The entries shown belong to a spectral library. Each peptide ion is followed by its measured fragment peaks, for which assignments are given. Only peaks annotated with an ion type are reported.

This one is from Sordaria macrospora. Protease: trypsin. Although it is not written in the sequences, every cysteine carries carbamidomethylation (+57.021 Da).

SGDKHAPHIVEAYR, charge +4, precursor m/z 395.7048
- 538.262 / 100.00 <y_4>
- 415.699 / 75.68 <b_8^2+>
- 637.330 / 59.86 <y_5>
- 409.218 / 49.00 <y_3>
- 175.119 / 25.51 <y_1>
- 472.241 / 20.70 <b_9^2+>
- 750.413 / 20.25 <y_6>
- 110.069 / 20.13 <imm(H)>
- 338.181 / 19.80 <y_2>
- 520.252 / 17.50 <y_4-18>
- 235.119 / 15.49 <internal PH>
- 136.076 / 14.25 <imm(Y)>
- 321.155 / 12.18 <y_2-17>
- 507.230 / 10.25 <b_5-18>
- 984.535 / 8.76 <y_8>
- 444.239 / 6.92 <y_7^2+>
- 145.061 / 6.81 <b_2>
- 209.102 / 5.91 <internal HA>
- 158.092 / 5.72 <y_1-17>
- 830.386 / 5.69 <b_8>
- 406.691 / 5.66 <b_8-18^2+>
- 596.278 / 5.51 <b_6>
- 498.259 / 5.49 <y_13^3+>
- 492.769 / 4.47 <y_8^2+>
- 887.464 / 4.21 <y_7>
- 443.217 / 3.68 <internal HAPH>
- 263.125 / 3.61 <b_5^2+>
- 521.239 / 2.85 <y_4-17>
- 521.775 / 2.55 <b_10^2+>
- 300.155 / 2.12 <internal VEA>
- 392.193 / 1.97 <y_3-17>
- 619.318 / 1.82 <y_5-18>
- 306.155 / 1.80 <internal HAP>
P(correct): 0.99

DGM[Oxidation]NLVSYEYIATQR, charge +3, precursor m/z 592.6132
- 475.262 / 100.00 <y_4>
- 136.076 / 85.74 <imm(Y)>
- 751.409 / 57.03 <y_6>
- 588.348 / 51.07 <y_5>
- 404.225 / 28.08 <y_3>
- 547.216 / 18.10 <b_5>
- 223.108 / 14.61 <internal SY-28>
- 880.463 / 13.56 <y_7>
- 175.119 / 13.51 <y_1>
- 646.279 / 10.08 <b_6>
- 293.112 / 7.18 <internal YE>
- 251.102 / 6.68 <internal SY>
- 380.146 / 5.93 <internal SYE>
- 530.193 / 5.90 <b_5-17>
- 265.119 / 5.89 <internal YE-28>
- 457.251 / 5.18 <y_4-18>
- 303.178 / 4.54 <y_2>
- 1130.531 / 4.44 <y_9>
- 434.131 / 4.34 <b_4>
- 1008.396 / 4.04 <b_9-17>
- 228.134 / 4.02 <internal NL>
- 458.240 / 3.35 <y_4-17>
- 157.133 / 2.87 <internal IA-28>
- 629.266 / 2.82 <b_6-17>
- 286.149 / 2.80 <y_2-17>
- 387.195 / 2.73 <y_3-17>
- 185.128 / 2.62 <internal IA>
- 1025.433 / 2.47 <b_9>
- 862.436 / 2.45 <y_7-18>
- 320.090 / 2.14 <b_3>
- 519.222 / 2.10 <a_5>
- 571.327 / 1.97 <y_5-17>
- 733.324 / 1.94 <b_7>
- 302.083 / 1.72 <b_3-18>
- 432.190 / 1.56 <internal GM[Oxidation]NL>
P(correct): 0.99